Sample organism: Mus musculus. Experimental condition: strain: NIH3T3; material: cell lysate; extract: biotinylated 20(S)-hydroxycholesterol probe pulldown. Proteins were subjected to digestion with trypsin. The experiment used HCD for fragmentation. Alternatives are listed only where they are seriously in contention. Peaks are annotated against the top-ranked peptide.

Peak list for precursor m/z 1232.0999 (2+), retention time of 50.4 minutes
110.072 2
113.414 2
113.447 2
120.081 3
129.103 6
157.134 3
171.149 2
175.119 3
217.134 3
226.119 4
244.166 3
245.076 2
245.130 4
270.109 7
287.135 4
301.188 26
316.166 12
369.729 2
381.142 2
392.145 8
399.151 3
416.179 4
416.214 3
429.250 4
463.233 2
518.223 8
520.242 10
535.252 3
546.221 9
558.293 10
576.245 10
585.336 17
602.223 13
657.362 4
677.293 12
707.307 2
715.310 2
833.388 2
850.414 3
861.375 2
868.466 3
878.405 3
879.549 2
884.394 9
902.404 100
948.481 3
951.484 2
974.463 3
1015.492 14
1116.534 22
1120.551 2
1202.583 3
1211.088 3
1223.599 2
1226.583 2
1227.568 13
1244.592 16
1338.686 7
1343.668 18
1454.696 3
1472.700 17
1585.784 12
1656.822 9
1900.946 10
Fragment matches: 244.17 [y2 +PK], 301.19 [y3 +G], 416.21 [y4 +D], 576.25 [y5 +C[+57.0215]], 677.29 [y6 +T], 902.40 [y8 +PQ], 1015.49 [y9 +L], 1116.53 [y10 +T], 1244.59 [y11 +Q], 1343.67 [y12 +V], 1472.70 [y13 +E], 1585.78 [y14 +L], 1656.82 [y15 +A], 1900.95 [y17 +PF], 287.14 [b2 +[+43.0058]-KD], 416.18 [b3 +E], 878.41 [b7], 129.10 [y1-H2O], 884.39 [y8-H2O], 1226.58 [y11-H2O], 1227.57 [y11-NH3], 1454.70 [y13-H2O], 270.11 [b2-NH3], 399.15 [b3-NH3], 546.22 [b4-NH3], 861.38 [b7-NH3], 974.46 [b8-NH3], 1202.58 [b10-NH3], 850.41 [a7], 217.13 [internal-FP-CO], 226.12 [internal-PQ], 245.08 [internal-DE], 245.13 [internal-FP], 316.17 [internal-PFA], 392.15 [internal-DEF], 429.25 [internal-PFAL], 463.23 [internal-FPFA], 558.29 [internal-PFALE], 602.22 [internal-PQTC[+57.0215]D], 657.36 [internal-PFALEV], 120.08 [immonium F]
Putative peptide: [+43.0058]-KDEFPFALEVQTLPQTC[+57.0215]DGPK
Match confidence: 90%
Alternatives: none close
Formula: C109H167N27O36S; Mass error: +2.6 ppm; Share of listed intensity explained: 83%; Cleavages seen: 16 of 20; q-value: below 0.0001; Protein: Alpha-2-macroglobulin (A2M, Q7SIH1); Position in protein: 1373-1393; Organism: Bos taurus; Order not fixed by the main ion series: K1-D2, P5-F6, P14-Q15, P20-K21